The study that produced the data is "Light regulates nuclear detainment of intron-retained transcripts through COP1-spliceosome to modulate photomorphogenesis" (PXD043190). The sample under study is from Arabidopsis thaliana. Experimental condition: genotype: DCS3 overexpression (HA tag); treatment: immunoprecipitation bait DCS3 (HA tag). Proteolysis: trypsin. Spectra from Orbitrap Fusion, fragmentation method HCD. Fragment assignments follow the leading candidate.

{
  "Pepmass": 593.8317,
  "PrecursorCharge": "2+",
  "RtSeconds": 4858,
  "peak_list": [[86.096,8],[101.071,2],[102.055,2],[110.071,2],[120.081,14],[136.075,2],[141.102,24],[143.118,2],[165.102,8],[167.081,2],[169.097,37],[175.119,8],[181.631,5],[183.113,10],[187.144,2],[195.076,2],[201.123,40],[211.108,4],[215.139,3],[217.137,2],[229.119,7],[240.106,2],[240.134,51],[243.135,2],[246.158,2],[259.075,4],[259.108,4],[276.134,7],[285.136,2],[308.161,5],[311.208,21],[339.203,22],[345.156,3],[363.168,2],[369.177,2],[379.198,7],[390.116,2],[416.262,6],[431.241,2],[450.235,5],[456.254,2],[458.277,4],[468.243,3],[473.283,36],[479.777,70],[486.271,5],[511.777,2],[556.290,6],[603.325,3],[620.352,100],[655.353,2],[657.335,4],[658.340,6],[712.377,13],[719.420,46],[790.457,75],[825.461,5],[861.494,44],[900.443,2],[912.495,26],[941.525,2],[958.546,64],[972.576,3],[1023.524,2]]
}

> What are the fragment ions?
175.119	y1+
246.158	y2+
416.262	y4+
473.283	y5+
620.352	y6+
719.420	y7+
790.457	y8+
861.494	y9+
958.546	y10+
479.777	y10++
229.119	b2+
468.243	b5+
456.254	y5-NH3+
603.325	y6-NH3+
211.108	b2-H2O+
308.161	b3-H2O+
379.198	b4-H2O+
450.235	b5-H2O+
102.055	a1+
201.123	a2+
141.102	internal-PA-CO
169.097	internal-PA
240.134	internal-PAA
339.203	internal-VPAA
486.271	internal-PAAVF
86.096	Imm-L/I
120.081	Imm-F

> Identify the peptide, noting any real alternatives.
EVPAAVFGGLAR [99%]

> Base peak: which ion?
At m/z 620.352 the ion is y6+, which denotes the last 6 residues (FGGLAR), charge 1+.